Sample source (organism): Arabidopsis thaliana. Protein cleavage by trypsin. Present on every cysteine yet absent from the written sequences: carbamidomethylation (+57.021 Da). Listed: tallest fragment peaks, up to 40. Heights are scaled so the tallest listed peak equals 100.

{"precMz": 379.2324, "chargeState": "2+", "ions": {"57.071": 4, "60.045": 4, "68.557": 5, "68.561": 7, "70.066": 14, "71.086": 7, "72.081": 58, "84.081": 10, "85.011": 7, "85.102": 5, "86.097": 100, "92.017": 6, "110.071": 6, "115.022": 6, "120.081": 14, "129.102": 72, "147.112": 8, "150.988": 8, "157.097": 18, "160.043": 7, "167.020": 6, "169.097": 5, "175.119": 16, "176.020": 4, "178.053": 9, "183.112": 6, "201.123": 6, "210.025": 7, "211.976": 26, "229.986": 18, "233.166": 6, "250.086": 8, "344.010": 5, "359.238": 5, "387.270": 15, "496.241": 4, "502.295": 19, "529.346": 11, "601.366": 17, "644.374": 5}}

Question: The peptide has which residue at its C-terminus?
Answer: R = arginine.

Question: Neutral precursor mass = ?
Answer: The calculation (m/z − 1.00728) × 2 returns 756.450 Da.

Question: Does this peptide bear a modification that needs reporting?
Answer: No modifications to list.

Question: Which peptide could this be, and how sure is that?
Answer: GVVDLVR, 95%

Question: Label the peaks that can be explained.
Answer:
ion	m/z
Imm-V	72.081
Imm-L/I	86.097
a2	129.102
b2	157.097
y1	175.119
y3	387.270
y4	502.295
y5	601.366

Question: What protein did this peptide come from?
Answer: Elongation factor G, chloroplastic (CPEFG, Q9SI75), residues 260 to 266; the same sequence is also encoded elsewhere (other genes: 7).